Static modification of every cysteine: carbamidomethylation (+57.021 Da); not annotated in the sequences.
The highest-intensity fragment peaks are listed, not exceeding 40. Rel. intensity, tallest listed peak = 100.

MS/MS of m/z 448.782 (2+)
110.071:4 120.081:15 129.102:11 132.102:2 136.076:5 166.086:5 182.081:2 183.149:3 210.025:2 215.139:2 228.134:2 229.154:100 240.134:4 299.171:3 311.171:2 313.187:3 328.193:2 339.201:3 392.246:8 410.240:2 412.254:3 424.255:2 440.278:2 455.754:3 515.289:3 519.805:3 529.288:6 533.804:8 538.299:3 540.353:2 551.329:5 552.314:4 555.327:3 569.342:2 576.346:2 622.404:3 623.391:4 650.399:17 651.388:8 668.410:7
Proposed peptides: {"QKAIGAVPL": "near certain"}
Mods: none
Formula: C41H73N11O11
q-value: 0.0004
Source protein: Cathepsin D (CTSD, P07339)
Position in protein: 312-320
Precursor neutral mass: 895.549 Da
Ion assignments:
110.071 4 n/a
120.081 15 n/a
129.102 11 n/a
132.102 2 y1
136.076 5 n/a
166.086 5 n/a
182.081 2 n/a
183.149 3 n/a
210.025 2 n/a
215.139 2 n/a
228.134 2 GAV internal
229.154 100 y2
240.134 4 b2-NH3
299.171 3 n/a
311.171 2 b3-NH3
313.187 3 AIGA internal
328.193 2 b3
339.201 3 n/a
392.246 8 n/a
410.240 2 n/a
412.254 3 n/a
424.255 2 b4-NH3
440.278 2 n/a
455.754 3 n/a
515.289 3 n/a
519.805 3 n/a
529.288 6 n/a
533.804 8 n/a
538.299 3 n/a
540.353 2 n/a
551.329 5 b6-H2O
552.314 4 b6-NH3
555.327 3 n/a
569.342 2 b6
576.346 2 n/a
622.404 3 n/a
623.391 4 n/a
650.399 17 b7-H2O
651.388 8 b7-NH3
668.410 7 b7

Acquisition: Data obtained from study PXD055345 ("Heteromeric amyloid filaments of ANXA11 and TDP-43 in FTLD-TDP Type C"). Sampled organism(s): Homo sapiens. The sample: material: prefrontal cortex, sarkosyl-insoluble filament extract; clinical group: FTLD-TDP type C; extract: sarkosyl-insoluble, chymotrypsin digest; fraction: 3. Protein cleavage by chymotrypsin. Which instrument and fragmentation? Q Exactive Plus and HCD.